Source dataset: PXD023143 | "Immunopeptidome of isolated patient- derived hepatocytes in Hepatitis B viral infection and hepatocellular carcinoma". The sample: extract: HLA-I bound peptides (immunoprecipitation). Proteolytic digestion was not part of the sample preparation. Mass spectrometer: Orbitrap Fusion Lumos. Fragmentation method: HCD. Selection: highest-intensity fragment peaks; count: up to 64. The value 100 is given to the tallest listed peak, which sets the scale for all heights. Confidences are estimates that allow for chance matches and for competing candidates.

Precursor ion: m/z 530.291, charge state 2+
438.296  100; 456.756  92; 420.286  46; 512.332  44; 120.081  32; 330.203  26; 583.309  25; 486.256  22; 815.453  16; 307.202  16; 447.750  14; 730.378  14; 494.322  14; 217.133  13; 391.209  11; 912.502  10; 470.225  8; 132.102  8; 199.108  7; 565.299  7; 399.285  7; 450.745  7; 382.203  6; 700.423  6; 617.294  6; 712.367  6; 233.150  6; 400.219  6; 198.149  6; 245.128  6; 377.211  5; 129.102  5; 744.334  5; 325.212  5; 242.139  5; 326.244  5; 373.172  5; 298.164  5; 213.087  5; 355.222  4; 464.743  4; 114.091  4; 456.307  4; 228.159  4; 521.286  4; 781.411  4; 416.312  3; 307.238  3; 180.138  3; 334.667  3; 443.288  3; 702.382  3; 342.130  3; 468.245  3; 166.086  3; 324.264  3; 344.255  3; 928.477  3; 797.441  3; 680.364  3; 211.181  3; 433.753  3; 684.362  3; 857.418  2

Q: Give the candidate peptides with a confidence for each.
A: FPDEKIPTL
Certainty: firm

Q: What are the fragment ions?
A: 456.756 y8 2+ | 120.081 immonium F | 330.203 y3 | 583.309 internal PDEKI | 486.256 internal DEKI | 815.453 y7 | 447.750 y8-H2O 2+ | 730.378 b6 | 217.133 a2 | 912.502 y8 | 470.225 internal PDEK | 132.102 y1 | 700.423 y6 | 617.294 b5 | 712.367 b6-H2O | 233.150 y2 | 245.128 b2 | 373.172 internal DEK | 464.743 b8 2+ | 114.091 y1-H2O | 521.286 p-H2O 2+ | 443.288 y4 | 702.382 a6 | 342.130 internal PDE | 928.477 b8 | 797.441 y7-H2O | 680.364 internal PDEKIP

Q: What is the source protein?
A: Glycerophosphodiester phosphodiesterase 1 (GDE1, Q9NZC3), residues 149 to 157.

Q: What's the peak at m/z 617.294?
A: You are looking at b5 at m/z 617.294, which corresponds to the first 5 residues (FPDEK), charge 1+.

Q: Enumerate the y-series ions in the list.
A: y1, y2, y3, y4, y6, y7 and y8.

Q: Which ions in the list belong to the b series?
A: b2, b5, b6 and b8.